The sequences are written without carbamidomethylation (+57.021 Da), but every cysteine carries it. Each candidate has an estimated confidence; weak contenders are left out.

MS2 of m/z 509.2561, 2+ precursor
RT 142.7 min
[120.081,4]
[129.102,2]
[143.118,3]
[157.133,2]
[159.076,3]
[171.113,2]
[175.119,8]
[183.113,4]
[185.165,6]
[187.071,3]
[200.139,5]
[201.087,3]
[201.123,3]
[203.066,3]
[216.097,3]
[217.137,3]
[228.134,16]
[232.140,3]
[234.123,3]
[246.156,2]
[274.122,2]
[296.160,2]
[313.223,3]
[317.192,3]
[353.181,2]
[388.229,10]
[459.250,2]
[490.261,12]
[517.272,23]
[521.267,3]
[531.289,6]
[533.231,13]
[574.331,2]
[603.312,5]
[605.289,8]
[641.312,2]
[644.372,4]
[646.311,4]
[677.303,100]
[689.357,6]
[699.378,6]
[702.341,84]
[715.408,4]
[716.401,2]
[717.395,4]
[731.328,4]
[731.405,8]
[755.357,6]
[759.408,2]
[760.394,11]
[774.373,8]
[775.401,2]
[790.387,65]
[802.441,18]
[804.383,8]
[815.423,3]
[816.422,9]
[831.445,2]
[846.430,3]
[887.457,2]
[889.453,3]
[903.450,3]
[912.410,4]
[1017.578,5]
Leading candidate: AGVICEAAAR
Match confidence: 90%
Elemental formula: C41H72N14O14S | Theoretical neutral mass: 1016.5073 Da | Share of listed intensity explained: 43% | Cleavages seen: 8 of 9 | Neutral mass: 1016.498 Da
Annotated peaks: 175.119 -> y1, 200.139 -> a3, 201.087 -> internal EA, 228.134 -> b3, 246.156 -> y2, 274.122 -> internal IC, 317.192 -> y3, 388.229 -> y4, 517.272 -> y5, 677.303 -> y6, 790.387 -> y7, 889.453 -> y8

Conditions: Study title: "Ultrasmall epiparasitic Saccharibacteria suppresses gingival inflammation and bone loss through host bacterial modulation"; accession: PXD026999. The sample was taken from Schaalia odontolytica. Protease: trypsin. Acquired on Orbitrap Fusion.